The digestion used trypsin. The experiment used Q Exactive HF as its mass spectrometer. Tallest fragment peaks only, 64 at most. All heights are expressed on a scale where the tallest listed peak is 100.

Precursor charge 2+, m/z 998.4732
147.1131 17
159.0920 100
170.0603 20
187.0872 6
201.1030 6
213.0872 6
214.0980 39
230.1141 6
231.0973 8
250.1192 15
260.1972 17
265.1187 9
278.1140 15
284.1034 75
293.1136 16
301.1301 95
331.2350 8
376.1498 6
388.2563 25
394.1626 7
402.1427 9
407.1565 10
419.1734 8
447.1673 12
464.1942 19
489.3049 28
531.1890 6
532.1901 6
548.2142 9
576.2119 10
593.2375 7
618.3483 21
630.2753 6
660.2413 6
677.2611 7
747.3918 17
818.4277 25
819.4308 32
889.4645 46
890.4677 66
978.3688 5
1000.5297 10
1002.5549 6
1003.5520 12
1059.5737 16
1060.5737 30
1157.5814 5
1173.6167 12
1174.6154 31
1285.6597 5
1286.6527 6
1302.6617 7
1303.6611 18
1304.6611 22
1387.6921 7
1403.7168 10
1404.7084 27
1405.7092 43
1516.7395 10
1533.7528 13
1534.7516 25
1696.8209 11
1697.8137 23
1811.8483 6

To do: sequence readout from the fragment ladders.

Precursor at m/z 998.4732 and 2+, hence neutral mass 1994.932 Da.

y ions, from the C-terminus, starting at water plus a proton (19.018):
y1 147.1131: +128.0953 = K
y2 260.1972: +113.0841 = L/I
y3 331.2350: +71.0378 = A
y4 388.2563: +57.0213 = G
y5 489.3049: +101.0486 = T
y6 618.3483: +129.0434 = E
y7 747.3918: +129.0435 = E
y8 818.4277: +71.0359 = A
y9 889.4645: +71.0368 = A
y10 1002.5549: +113.0904 = L/I
y11 1059.5737: +57.0188 = G
y12 1173.6167: +114.0430 = N
y13 1302.6617: +129.0450 = E
y14 1403.7168: +101.0551 = T
What remains between the final y ion and the whole peptide (MH+)? 592.22 = an unread stretch

We read the b series from the N-terminus, starting from a proton (1.007):
b2 301.1301: +300.1228 = a gap that may be H + Y, or N + W (this step gives no order)
b3 464.1942: +163.0641 = Y
b4 593.2375: +129.0433 = E

These singly charged ions give only part of the sequence: {300.1228}YETENGLAAEETGALK. L stands for leucine or isoleucine, which have the same mass.

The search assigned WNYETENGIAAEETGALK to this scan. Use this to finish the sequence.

300.1228 = WN (calculated 300.122)
Calculated mass 1994.922 Da; observed 1994.932 Da.

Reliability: very high, 99%
Assigned peaks:
147.11,y1
260.20,y2
331.24,y3
388.26,y4
489.30,y5
618.35,y6
747.39,y7
818.43,y8
889.46,y9
1002.55,y10
1059.57,y11
1173.62,y12
1302.66,y13
1403.72,y14
301.13,b2
464.19,b3
593.24,b4
284.10,b2-NH3
447.17,b3-NH3
576.21,b4-NH3
677.26,b5-NH3
213.09,int(ET-H2O)
230.11,int(TGA)
231.10,int(ET)
250.12,int(NY-CO)
265.12,int(YE-CO)
278.11,int(NY)
293.11,int(YE)
376.15,int(YET-H2O)
394.16,int(YET)
407.16,int(NYE)
159.09,imm(W)